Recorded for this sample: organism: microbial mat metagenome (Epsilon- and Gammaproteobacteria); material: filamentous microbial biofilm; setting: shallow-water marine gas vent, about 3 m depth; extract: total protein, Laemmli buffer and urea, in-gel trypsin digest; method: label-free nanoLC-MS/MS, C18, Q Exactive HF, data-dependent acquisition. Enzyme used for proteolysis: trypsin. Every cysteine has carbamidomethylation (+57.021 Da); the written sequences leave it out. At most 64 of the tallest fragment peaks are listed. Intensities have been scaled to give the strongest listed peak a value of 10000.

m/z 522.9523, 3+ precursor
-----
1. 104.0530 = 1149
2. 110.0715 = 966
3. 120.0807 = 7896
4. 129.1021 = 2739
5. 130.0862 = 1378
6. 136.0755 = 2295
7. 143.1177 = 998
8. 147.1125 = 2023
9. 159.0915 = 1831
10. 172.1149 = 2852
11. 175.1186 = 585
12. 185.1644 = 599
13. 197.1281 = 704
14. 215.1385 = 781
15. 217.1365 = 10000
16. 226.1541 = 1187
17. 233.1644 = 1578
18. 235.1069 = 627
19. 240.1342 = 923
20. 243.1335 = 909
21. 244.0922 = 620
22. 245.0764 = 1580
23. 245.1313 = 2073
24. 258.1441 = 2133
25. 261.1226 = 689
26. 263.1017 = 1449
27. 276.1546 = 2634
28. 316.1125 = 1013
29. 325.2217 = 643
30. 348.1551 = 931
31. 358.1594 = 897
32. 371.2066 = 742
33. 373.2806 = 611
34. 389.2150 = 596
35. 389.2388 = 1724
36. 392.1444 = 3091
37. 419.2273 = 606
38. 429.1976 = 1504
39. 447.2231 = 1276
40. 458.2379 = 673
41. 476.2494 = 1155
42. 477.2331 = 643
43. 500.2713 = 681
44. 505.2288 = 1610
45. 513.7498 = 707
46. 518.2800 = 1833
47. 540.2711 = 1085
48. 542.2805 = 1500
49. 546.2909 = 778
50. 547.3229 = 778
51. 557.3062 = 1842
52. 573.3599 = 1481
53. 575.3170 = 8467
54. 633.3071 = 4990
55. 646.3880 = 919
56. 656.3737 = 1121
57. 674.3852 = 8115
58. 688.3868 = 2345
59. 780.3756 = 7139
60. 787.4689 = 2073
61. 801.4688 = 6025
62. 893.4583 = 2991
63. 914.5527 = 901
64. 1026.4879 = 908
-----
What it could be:
1. KPYSVVLFDEIEK: almost certain, 99%
Modified residues: none; Chemical formula: C74H115N15O22; Cleavages seen: 11 of 12; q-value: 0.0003; Neutral mass: 1565.835 Da
Ion assignments: y1 147.1125 | y2 276.1546 | y3 389.2388 | y4 518.2800 | y5 633.3071 | y6 780.3756 | y7 893.4583 | b2 226.1541 | b3 389.2150 | b4 476.2494 | b5 575.3170 | b6 674.3852 | b7 787.4689 | y1-H2O 129.1021 | y1-NH3 130.0862 | y2-H2O 258.1441 | y4-H2O 500.2713 | b3-H2O 371.2066 | b4-H2O 458.2379 | b5-H2O 557.3062 | b6-H2O 656.3737 | a5 547.3229 | a6 646.3880 | internal-EI-CO 215.1385 | internal-FD-CO 235.1069 | internal-EI 243.1335 | internal-DE 245.0764 | internal-PY 261.1226 | internal-FD 263.1017 | internal-PYS 348.1551 | internal-DEI 358.1594 | internal-FDE 392.1444 | internal-PYSV 447.2231 | internal-LFDE 505.2288 | internal-PYSVV 546.2909 | Imm-F 120.0807 | Imm-Y 136.0755